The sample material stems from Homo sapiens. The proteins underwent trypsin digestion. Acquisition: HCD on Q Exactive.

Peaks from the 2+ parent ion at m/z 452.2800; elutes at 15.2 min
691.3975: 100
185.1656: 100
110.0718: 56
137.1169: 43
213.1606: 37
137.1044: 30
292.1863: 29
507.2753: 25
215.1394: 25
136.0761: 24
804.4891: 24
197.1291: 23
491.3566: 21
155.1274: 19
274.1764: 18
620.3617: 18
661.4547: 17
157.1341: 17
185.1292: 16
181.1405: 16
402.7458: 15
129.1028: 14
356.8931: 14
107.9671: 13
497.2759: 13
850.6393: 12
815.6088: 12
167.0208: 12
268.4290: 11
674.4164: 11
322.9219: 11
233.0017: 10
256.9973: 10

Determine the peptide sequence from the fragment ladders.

The precursor at m/z 452.2800 with charge 2+ has a neutral mass of 902.545 Da.

y series, C-terminal residue first, counted from water plus a proton (19.018):
y1 155.1274: +136.1096 = K(+8.01)
y2 292.1863: +137.0589 = H
y4 507.2753: +215.0890 = maybe N + T, or Q + S; order not shown
y5 620.3617: +113.0864 = L/I
y6 691.3975: +71.0358 = A
y7 804.4891: +113.0916 = L/I
Difference between MH+ and the last y ion: 99.06 = V

That gives VLAL[gap 215.0890]HK[Label:13C(6)15N(2)]; these steps do not settle the rest. Mass does not tell L from I, so L stands for either.

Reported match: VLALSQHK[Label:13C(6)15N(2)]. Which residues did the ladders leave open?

Gap 215.0890 -> SQ (215.091)
Its calculated mass is 902.543 Da, and the precursor gives 902.545.

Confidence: 99%
Peak annotations: 155.1274 -> y1, 292.1863 -> y2, 507.2753 -> y4, 620.3617 -> y5, 691.3975 -> y6, 804.4891 -> y7, 402.7458 -> y7^2+, 213.1606 -> b2, 137.1169 -> y1-18, 274.1764 -> y2-18, 185.1656 -> a2, 157.1341 -> int LA-28, 185.1292 -> int LA, 110.0718 -> imm(H)